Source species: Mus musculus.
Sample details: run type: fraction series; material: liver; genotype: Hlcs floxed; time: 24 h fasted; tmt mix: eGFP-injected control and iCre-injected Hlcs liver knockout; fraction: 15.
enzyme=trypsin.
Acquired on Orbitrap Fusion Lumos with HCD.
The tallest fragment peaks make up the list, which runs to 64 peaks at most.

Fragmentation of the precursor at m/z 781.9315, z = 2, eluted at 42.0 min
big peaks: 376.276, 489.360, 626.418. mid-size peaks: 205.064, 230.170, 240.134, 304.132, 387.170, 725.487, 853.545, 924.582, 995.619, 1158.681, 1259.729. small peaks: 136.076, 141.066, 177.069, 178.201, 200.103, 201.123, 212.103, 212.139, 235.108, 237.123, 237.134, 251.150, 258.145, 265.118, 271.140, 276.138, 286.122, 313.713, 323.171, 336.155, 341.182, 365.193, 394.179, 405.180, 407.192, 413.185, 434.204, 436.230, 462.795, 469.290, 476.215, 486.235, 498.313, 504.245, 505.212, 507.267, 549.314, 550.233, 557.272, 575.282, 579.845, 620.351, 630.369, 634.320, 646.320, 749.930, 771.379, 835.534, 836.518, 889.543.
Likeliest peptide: M[Oxidation]GVTYAAQVHLK[TMT6plex] - 99%
Modifications: oxidation on M1 and a TMT 6/10/11-plex tag on K12
Monoisotopic mass: 1561.8489 Da
Precursor mass error: -0.3 ppm
Intensity explained: 88%
Bond coverage: 10 of 11
Source protein: Sarcosine dehydrogenase, mitochondrial (Sardh, Q99LB7)
Position in protein: 894-905
Precursor neutral mass: 1561.848 Da
Marked peaks:
m/z 626.418: y3
m/z 489.360: y2
m/z 376.276: y1
m/z 924.582: y6
m/z 725.487: y4
m/z 995.619: y7
m/z 304.132: b3
m/z 205.064: b2
m/z 1158.681: y8
m/z 1259.729: y9
m/z 853.545: y5
m/z 387.170: b4-H2O
m/z 240.134: b3-CH4SO
m/z 230.170: whole tag
m/z 836.518: y5-NH3
m/z 276.138: a3
m/z 336.155: internal-TYA
m/z 265.118: internal-TY
m/z 237.123: internal-TY-CO
m/z 405.180: b4
m/z 462.795: y6^2+
m/z 341.182: b4-CH4SO
m/z 579.845: y8^2+
m/z 177.069: a2
m/z 271.140: internal-AAQ
m/z 136.076: imm Y
m/z 436.230: internal-AQVH
m/z 575.282: b6-CH4SO
m/z 498.313: y7^2+
m/z 646.320: b7-CH4SO
m/z 630.369: y9^2+
m/z 258.145: internal-GVT
m/z 407.192: internal-TYAA
m/z 251.150: internal-HL
m/z 749.930: precursor-CH4SO^2+
m/z 237.134: internal-VH
m/z 200.103: internal-AQ
m/z 365.193: internal-QVH
m/z 141.066: b2-CH4SO
m/z 235.108: internal-YA
m/z 201.123: internal-VT
m/z 286.122: b3-H2O
m/z 550.233: b5-H2O
m/z 504.245: b5-CH4SO
m/z 434.204: internal-YAAQ